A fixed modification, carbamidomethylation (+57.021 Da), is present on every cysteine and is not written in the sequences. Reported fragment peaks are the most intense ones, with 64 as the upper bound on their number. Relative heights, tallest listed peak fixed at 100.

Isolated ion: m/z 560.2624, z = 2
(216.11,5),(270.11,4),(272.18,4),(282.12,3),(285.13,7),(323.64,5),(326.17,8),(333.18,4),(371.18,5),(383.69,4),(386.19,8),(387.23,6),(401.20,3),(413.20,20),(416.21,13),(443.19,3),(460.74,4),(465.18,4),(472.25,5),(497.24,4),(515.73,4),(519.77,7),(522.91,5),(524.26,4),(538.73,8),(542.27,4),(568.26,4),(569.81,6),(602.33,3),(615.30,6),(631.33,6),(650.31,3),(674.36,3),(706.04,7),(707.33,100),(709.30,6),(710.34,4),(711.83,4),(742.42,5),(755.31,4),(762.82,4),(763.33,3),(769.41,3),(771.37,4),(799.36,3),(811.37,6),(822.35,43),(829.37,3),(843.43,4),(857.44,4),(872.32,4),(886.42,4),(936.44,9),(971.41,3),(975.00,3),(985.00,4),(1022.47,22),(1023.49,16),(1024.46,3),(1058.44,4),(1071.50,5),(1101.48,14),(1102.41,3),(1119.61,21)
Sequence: PSIDPFQCR (0.35)
Ion assignments: y5 at 707.33 | y6 +D at 822.35 | y8 +SI at 1022.47 | b4 at 413.20

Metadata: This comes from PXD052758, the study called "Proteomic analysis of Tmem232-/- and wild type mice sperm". The material is from Mus musculus. Sample details: material: sperm from caudal epididymis; time: 8 weeks old; multiplexed genotypes: Tmem232 knockout and wild type. Enzyme: trypsin. Instrument used: timsTOF Pro. Note that fragments of known charge are reported as if singly charged.